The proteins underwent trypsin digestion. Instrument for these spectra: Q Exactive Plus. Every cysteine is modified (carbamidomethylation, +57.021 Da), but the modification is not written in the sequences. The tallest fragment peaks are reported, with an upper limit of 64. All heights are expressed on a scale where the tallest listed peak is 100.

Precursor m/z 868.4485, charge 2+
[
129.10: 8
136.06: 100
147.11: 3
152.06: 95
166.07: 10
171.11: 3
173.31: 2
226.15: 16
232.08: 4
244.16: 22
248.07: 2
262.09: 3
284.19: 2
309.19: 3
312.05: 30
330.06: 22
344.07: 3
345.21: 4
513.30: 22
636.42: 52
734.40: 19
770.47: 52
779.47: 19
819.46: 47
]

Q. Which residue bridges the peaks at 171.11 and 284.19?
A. Difference 113.08, in line with leucine or isoleucine (L/I) (residue mass 113.08).

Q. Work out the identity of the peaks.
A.
147.11: y1
244.16: y2
345.21: y3
513.30: y5
171.11: b2
284.19: b3
734.40: b6
129.10: y1-18
226.15: y2-18
636.42: b6-98
819.46: precursor-98^2+

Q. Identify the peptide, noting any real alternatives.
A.
1. VAIIRT[+79.9663]PPKS[+79.9663]PATPK - 99%

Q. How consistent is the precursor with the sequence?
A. Using the theoretical m/z of 868.4490, one obtains an error of -0.6 ppm.

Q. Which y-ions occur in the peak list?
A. y1, y2, y3 and y5.